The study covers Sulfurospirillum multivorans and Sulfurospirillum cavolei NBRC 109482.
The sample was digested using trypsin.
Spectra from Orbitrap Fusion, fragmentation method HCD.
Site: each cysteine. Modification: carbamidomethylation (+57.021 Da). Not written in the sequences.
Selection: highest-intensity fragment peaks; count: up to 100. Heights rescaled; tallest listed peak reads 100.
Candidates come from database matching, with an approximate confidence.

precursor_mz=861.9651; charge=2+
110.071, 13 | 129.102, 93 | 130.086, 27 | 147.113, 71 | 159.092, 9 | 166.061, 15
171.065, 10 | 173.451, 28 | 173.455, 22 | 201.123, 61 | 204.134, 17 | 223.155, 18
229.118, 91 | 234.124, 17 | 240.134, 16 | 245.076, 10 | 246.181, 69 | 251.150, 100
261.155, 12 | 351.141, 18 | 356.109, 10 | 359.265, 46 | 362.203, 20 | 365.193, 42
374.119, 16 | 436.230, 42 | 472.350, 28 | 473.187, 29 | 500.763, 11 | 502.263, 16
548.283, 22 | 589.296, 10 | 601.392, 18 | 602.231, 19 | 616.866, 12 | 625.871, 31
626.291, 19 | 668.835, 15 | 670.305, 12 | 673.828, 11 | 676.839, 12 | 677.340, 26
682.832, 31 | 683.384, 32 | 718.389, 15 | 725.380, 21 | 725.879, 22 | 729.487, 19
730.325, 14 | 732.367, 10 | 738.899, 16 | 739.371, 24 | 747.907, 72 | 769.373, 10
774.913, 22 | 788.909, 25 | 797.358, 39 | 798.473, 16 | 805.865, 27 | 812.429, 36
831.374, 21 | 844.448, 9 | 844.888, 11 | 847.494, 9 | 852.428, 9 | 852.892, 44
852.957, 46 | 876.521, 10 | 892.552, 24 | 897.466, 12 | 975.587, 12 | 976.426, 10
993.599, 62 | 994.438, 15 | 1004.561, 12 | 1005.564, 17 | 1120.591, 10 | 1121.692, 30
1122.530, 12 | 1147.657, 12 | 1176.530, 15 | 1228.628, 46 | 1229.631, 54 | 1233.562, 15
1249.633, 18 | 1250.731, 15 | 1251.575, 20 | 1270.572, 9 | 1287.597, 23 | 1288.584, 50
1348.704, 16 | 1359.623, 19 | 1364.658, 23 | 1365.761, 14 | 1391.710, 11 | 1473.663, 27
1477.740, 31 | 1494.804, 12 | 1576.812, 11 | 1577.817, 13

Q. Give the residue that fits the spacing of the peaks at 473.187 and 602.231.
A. Measured gap 129.044 versus residue mass 129.043: a match to glutamate (E).

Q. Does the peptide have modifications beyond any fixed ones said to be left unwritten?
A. No reportable modification.

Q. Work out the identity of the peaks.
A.
129.102,y1-H2O
229.118,b2
747.907,y12^2+
147.113,y1
246.181,y2
993.599,y8
201.123,a2
359.265,y3
852.957,prec-H2O^2+
812.429,y13^2+
683.384,y11^2+
1477.740,b12
682.832,b11^2+
625.871,y10^2+
1121.692,y9
473.187,b4
472.350,y4
130.086,y1-NH3
788.909,b13^2+
892.552,y7
739.371,b12^2+
1364.658,b11
831.374,b7
1251.575,b10
602.231,b5
626.291,b10^2+
729.487,y6
601.392,y5
738.899,y12-H2O^2+
374.119,internal-EED
1250.731,y10
994.438,b8
1233.562,b10-H2O
730.325,b6
1365.761,y11
1577.817,b13 iso1
975.587,y8-H2O
1494.804,y12
616.866,y10-H2O^2+
1122.530,b9
1576.812,b13
673.828,b11-H2O^2+
976.426,b8-H2O
356.109,internal-EED-H2O
245.076,internal-ED

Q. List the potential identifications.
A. VEEDEKTYKEILVK
Confidence in the match: 99%

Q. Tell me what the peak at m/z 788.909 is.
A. The peak at m/z 788.909 is b13^2+: the first 13 residues (VEEDEKTYKEILV), charge 2+.

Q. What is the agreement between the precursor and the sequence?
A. Against the calculated m/z of 861.9616, the error is +4.0 ppm.